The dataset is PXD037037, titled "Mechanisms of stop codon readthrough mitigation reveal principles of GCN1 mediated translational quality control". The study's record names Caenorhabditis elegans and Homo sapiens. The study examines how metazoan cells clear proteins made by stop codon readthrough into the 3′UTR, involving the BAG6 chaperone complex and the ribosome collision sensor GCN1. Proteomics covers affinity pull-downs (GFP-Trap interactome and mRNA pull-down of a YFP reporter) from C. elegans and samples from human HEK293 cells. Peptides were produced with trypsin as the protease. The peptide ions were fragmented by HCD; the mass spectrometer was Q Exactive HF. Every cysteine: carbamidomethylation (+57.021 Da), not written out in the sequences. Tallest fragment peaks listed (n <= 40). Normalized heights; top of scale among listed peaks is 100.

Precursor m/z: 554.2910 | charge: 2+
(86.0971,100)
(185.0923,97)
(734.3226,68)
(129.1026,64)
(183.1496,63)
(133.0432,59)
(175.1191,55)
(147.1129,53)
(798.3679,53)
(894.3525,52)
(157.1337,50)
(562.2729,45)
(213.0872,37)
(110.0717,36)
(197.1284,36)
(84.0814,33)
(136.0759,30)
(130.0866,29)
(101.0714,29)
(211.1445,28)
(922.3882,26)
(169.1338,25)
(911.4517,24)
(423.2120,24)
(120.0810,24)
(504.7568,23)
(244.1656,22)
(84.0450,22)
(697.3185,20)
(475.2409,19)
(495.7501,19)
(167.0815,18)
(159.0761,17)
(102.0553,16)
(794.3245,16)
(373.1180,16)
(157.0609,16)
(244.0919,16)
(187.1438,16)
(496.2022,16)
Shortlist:
1. VPLTSAM[Dioxidation]TQK | good, 85%
PTMs: dioxidation on M7
Elemental formula: C46H82N12O17S
Explained intensity: 38%
Taxon: Caenorhabditis elegans
Observed mass: 1106.567 Da
Order taken from the database: S5-Q9
Fragment annotation: 86.0971 L/I immonium; 129.1026 y1-H2O; 147.1129 y1; 798.3679 y7; 197.1284 b2; 84.0814 K-NH3 immonium; 130.0866 y1-NH3; 101.0714 Q immonium; 169.1338 a2; 911.4517 y8; 504.7568 y9++; 84.0450 Q-NH3 immonium; 697.3185 y6; 495.7501 y9-H2O++